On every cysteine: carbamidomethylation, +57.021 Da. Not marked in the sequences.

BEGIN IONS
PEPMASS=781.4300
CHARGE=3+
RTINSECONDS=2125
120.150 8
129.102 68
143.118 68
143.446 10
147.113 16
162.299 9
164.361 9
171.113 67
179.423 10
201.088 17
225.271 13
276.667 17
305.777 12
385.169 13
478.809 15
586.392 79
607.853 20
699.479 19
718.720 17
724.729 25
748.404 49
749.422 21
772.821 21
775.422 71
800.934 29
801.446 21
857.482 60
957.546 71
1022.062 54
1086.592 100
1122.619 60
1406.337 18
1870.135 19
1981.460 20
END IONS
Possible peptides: {"VAEETVIKEEEEEKLPLTKK": "99%"}
Mods: none | Elemental formula: C103H176N24O37 | Precursor error: +2.3 ppm | Intensity explained: 74% | Bonds covered: 11 of 19 | Protein match: GA-binding protein subunit beta-2 (GABPB2, Q8TAK5) | Measured neutral mass: 2341.268 Da | Order taken from the database: T5-V6, K8-E10, E13-K14, P16-K19
What each peak is: 1086.592 y18++; 586.392 y5; 957.546 y16++; 775.422 precursor-H2O+++; 143.118 a2; 129.102 y1-H2O; 171.113 b2; 857.482 y14++; 1022.062 y17++; 748.404 y19+++; 800.934 y13++; 724.729 y18+++; 607.853 y10++; 699.479 y6; 201.088 int. AE; 147.113 y1; 478.809 y8++

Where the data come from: The sample is from Homo sapiens. Digestion enzyme: trypsin. The method of fragmentation was HCD.